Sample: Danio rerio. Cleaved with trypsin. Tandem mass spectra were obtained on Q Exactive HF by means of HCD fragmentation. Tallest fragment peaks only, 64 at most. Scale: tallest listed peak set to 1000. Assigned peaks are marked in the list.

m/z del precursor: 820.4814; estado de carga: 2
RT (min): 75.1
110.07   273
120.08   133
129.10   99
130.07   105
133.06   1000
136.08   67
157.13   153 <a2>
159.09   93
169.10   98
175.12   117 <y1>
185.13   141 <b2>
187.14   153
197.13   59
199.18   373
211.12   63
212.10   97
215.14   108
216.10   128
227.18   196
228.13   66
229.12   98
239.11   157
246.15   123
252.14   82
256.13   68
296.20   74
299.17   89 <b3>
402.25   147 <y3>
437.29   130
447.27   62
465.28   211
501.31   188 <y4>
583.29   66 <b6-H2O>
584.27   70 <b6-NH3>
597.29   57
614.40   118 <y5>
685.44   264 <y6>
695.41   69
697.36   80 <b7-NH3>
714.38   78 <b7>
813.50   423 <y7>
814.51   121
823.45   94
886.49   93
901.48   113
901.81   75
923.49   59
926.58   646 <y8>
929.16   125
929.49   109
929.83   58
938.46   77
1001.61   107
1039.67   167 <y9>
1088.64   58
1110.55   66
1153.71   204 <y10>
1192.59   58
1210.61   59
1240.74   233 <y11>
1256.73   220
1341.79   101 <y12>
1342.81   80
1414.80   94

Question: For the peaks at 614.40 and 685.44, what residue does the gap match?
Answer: gap=71.04; residue=alanine (A); residue mass=71.04

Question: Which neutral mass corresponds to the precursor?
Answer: The m/z less the proton mass (1.00728), all multiplied by 2, is 1638.948 Da.

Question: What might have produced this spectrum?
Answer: ALNTSNIIQAIVNLR
Match confidence: almost certain, 99%
Lower-ranked matches: none close